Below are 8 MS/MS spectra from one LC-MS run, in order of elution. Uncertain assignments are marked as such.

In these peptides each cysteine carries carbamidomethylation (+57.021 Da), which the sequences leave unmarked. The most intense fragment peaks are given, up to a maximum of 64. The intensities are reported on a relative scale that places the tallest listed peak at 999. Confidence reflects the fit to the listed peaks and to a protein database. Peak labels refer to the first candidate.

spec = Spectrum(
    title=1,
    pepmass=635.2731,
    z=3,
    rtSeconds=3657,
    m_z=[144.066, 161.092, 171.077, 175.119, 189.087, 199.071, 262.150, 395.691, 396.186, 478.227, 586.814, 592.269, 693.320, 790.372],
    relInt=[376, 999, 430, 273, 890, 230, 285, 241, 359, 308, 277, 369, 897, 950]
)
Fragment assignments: 175.12 -> y1+ | 262.15 -> y2+ | 478.23 -> y4+ | 592.27 -> y5+ | 693.32 -> y6+ | 790.37 -> y7+ | 395.69 -> y7++ | 189.09 -> b2+ | 171.08 -> b2-H2O+ | 161.09 -> a2+
Proposed sequence: TSATDRSLDS(ph)PTNSESR (possible, 45%); TSATDRS(ph)LDSPTNSESR (unlikely, 15%); TSAT(ph)DRSLDSPTNSESR (unlikely, 10%); T(ph)SATDRSLDSPTNSESR (unlikely, 5%)
The site of the modification is ambiguous.
Taxon: Caenorhabditis elegans

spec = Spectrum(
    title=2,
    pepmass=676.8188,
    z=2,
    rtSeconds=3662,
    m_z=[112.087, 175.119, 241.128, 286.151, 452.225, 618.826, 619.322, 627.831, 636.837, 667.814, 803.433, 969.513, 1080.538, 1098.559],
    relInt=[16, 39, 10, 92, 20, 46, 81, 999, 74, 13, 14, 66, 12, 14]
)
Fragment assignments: 175.12 -> y1+ | 803.43 -> y8+ | 286.15 -> b2+ | 969.51 -> y10-H3PO4+ | 1098.56 -> y11-H3PO4+ | 452.23 -> b4-H3PO4+ | 1080.54 -> b11-H3PO4+ | 627.83 -> prec-H3PO4++ | 667.81 -> prec-H2O++ | 112.09 -> imm. R-NH3
Proposed sequence: REPS(ph)LTGQSAAR (probable, 85%)
Matched intensity: 86%
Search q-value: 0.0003
Taxon: Caenorhabditis elegans

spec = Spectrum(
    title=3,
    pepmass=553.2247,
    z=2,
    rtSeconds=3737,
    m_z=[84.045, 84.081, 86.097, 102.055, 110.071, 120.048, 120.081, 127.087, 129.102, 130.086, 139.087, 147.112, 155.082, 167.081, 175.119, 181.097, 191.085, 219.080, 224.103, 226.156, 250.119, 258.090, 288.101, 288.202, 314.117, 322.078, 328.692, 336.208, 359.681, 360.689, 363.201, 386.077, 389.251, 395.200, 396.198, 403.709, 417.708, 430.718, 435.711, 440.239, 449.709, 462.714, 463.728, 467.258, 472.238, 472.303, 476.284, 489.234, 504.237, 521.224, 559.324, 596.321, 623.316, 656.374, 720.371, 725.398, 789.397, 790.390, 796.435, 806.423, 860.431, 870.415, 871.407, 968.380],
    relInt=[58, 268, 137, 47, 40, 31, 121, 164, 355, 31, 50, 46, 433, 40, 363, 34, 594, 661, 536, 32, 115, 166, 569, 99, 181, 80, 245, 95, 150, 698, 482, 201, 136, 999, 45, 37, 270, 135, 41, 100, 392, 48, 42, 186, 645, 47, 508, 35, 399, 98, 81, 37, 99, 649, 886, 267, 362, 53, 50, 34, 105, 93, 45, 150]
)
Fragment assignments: 175.12 -> y1+ | 288.20 -> y2+ | 389.25 -> y3+ | 476.28 -> y4+ | 623.32 -> y5+ | 720.37 -> y6+ | 360.69 -> y6++ | 219.08 -> b2+ | 386.08 -> b3+ | 559.32 -> y5-CH4SO+ | 656.37 -> y6-CH4SO+ | 328.69 -> y6-CH4SO++ | 789.40 -> y7-H3PO4+ | 395.20 -> y7-H3PO4++ | 860.43 -> y8-H3PO4+ | 430.72 -> y8-H3PO4++ | 155.08 -> b2-CH4SO+ | 288.10 -> b3-H3PO4+ | 322.08 -> b3-CH4SO+ | 120.05 -> a1+ | 191.09 -> a2+ | 504.24 -> prec-H3PO4++ | 521.22 -> prec-CH4SO++ | 86.10 -> imm. L/I
Proposed sequence: M(ox)AS(ph)PM(ox)STLR (confident, 99%)
Matched intensity: 60%
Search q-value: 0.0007
Taxon: Caenorhabditis elegans

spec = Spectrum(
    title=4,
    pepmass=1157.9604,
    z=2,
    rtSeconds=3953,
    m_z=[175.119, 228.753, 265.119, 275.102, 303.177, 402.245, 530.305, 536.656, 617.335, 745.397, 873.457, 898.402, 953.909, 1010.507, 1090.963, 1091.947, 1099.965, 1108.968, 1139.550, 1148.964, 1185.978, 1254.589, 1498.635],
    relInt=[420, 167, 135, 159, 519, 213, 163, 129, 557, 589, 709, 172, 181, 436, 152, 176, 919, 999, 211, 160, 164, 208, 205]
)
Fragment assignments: 175.12 -> y1+ | 303.18 -> y2+ | 402.25 -> y3+ | 530.31 -> y4+ | 617.34 -> y5+ | 745.40 -> y6+ | 873.46 -> y7+ | 1010.51 -> y8+ | 1139.55 -> y9+ | 1254.59 -> y10+ | 1498.64 -> y12+ | 898.40 -> y15-H3PO4++ | 275.10 -> b2-H2O+ | 265.12 -> a2+ | 1108.97 -> prec-H3PO4++ | 1148.96 -> prec-H2O++
Proposed sequence: EYEVS(ph)EDEDEHQQSQVQR (confident, 98%)
Matched intensity: 76%
Taxon: Caenorhabditis elegans

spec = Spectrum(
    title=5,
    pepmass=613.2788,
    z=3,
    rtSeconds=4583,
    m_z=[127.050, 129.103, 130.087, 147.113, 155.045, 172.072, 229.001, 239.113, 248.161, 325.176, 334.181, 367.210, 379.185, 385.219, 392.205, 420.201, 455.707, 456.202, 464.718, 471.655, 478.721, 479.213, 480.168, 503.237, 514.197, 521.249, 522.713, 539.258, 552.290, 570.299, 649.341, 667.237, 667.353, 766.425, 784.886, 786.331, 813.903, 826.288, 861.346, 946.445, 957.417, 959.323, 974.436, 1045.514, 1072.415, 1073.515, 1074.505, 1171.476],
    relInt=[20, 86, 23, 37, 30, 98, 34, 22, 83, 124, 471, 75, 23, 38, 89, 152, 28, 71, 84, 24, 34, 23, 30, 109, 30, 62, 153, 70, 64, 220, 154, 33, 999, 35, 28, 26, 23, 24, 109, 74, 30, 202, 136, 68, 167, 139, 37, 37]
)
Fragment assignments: 147.11 -> y1+ | 248.16 -> y2+ | 385.22 -> y3+ | 570.30 -> y6+ | 667.35 -> y7+ | 334.18 -> y7++ | 766.43 -> y8+ | 172.07 -> b2+ | 959.32 -> b8+ | 480.17 -> b8++ | 1072.42 -> b9+ | 1171.48 -> b10+ | 129.10 -> y1-H2O+ | 130.09 -> y1-NH3+ | 367.21 -> y3-H2O+ | 552.29 -> y6-H2O+ | 649.34 -> y7-H2O+ | 325.18 -> y7-H2O++ | 155.05 -> b2-NH3+ | 826.29 -> b7-H2O+ | 861.35 -> b8-H3PO4+ | 471.66 -> b8-NH3++ | 974.44 -> b9-H3PO4+ | 239.11 -> int. HT | 420.20 -> int. PGGAH | 521.25 -> int. PGGAHT
Proposed sequence: GNS(ph)SFDRDIVPGGAHTK (possible, 60%); GNSS(ph)FDRDIVPGGAHTK (possible, 40%)
The site of the modification is ambiguous.
Taxon: Caenorhabditis elegans

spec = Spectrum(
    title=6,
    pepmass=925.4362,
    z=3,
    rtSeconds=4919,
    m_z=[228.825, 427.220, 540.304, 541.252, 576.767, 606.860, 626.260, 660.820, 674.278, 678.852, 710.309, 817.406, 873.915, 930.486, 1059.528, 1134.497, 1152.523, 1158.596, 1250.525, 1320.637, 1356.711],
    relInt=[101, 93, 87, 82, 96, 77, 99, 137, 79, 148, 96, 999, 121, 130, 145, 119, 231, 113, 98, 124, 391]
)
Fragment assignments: 817.41 -> y8+ | 930.49 -> y9+ | 1059.53 -> y10+ | 1158.60 -> y11+ | 1356.71 -> y13+ | 678.85 -> y13++ | 674.28 -> b13++ | 541.25 -> b11-H3PO4++ | 1152.52 -> b12-H3PO4+ | 576.77 -> b12-H3PO4++ | 660.82 -> b14-H3PO4++ | 873.92 -> b18-H3PO4++ | 427.22 -> int. PTVE | 540.30 -> int. PTVEI
Proposed sequence: KGSGIS(ph)ESHDTAPAPTVEIPQTTEGGK (unlikely, 25%); KGSGISES(ph)HDTAPAPTVEIPQTTEGGK (unlikely, 25%); KGS(ph)GISESHDTAPAPTVEIPQTTEGGK (unlikely, 20%); KGSGISESHDT(ph)APAPTVEIPQTTEGGK (unlikely, 15%)
The site of the modification is ambiguous.
Taxon: Caenorhabditis elegans

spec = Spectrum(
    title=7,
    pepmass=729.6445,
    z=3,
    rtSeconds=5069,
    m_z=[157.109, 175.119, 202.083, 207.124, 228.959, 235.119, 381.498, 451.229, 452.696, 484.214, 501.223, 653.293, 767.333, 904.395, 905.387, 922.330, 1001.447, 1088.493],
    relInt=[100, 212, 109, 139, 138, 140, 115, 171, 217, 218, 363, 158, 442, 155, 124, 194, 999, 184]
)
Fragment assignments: 175.12 -> y1+ | 451.23 -> y3+ | 653.29 -> y5+ | 767.33 -> y6+ | 904.40 -> y7+ | 452.70 -> y7++ | 1001.45 -> y8+ | 501.22 -> y8++ | 157.11 -> y1-H2O+ | 484.21 -> b4-H3PO4+ | 922.33 -> b8-H2O+ | 1088.49 -> b10-H3PO4+ | 202.08 -> int. NS | 207.12 -> int. PH-CO | 235.12 -> int. PH
Proposed sequence: REES(ph)PSSSVFPHNSDFER (likely, 80%)

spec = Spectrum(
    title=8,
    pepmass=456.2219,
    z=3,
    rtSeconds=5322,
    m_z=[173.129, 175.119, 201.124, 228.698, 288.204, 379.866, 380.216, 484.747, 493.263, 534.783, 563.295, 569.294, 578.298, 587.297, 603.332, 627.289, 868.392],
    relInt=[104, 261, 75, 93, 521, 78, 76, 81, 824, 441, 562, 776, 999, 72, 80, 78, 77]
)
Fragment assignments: 175.12 -> y1+ | 288.20 -> y2+ | 603.33 -> y4+ | 380.22 -> y5++ | 493.26 -> y7++ | 627.29 -> y9++ | 201.12 -> b2+ | 484.75 -> y7-NH3++ | 534.78 -> y8-H3PO4++ | 578.30 -> y9-H3PO4++ | 173.13 -> a2+
Proposed sequence: IST(ph)PERWELR (confident, 99%)
Matched intensity: 68%
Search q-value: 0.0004
Taxon: Caenorhabditis elegans

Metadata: Source organism: Caenorhabditis elegans. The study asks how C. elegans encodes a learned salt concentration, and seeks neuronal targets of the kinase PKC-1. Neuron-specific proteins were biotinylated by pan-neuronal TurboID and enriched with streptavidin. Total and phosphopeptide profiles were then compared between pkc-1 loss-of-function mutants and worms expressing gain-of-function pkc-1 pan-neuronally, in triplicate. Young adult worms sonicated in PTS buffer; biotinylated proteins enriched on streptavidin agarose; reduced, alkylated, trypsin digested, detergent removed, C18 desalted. Experimental condition: material: whole animals, neuronal proteins labelled by TurboID; genotype: pan-neuronal pkc-1(A160E) gain of function; pan-neuronal TurboID; time: young adult; extract: streptavidin-enriched proteins, phosphopeptides. Protease: trypsin. Acquisition details: instrument Q Exactive HF, fragmentation HCD.